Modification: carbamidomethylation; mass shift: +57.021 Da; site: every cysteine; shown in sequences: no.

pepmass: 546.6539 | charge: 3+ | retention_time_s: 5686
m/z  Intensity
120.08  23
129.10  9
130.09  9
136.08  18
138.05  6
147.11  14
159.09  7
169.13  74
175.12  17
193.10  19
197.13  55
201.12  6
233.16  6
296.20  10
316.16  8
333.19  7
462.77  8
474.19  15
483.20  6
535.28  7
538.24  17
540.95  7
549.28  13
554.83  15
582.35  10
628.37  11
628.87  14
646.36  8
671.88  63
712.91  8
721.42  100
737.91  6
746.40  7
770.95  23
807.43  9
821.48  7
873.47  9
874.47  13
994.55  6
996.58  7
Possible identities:
  PVVSFIAGITAPPGRR (0.99)
Modifications: none | Chemical formula: C75H124N22O19 | Bond coverage: 8 of 15 | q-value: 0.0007 | From protein: Succinate--CoA ligase [ADP/GDP-forming] subunit alpha, mitochondrial (Suclg1, Q9WUM5) | Protein positions: 281-296 | Observed mass: 1636.940 Da | Order not fixed by the main ion series: I6-A7, G8-A11, P12-R15
Ion assignments: imm(F) at 120.08 | a(2) at 169.13 | y(1) at 175.12 | b(2) at 197.13 | b(3) at 296.20 | y(9)²⁺ at 462.77 | y(11)²⁺ at 554.83 | y(5) at 582.35 | y(12)²⁺ at 628.37 | y(12)²⁺ iso1 at 628.87 | y(13)²⁺ at 671.88 | y(14)-NH3²⁺ at 712.91 | y(14)²⁺ at 721.42 | y(15)²⁺ at 770.95

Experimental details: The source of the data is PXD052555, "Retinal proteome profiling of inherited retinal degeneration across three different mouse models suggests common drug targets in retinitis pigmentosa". The sample material stems from Mus musculus. The sample: material: retina; genotype: Pde6b rd10 homozygous; health: retinitis pigmentosa model; time: postnatal day 38; setting: dark rearing to postnatal day 28, then cyclic light rearing for 9 days; sex: male. Digest: trypsin. Which instrument and fragmentation? Q Exactive and HCD.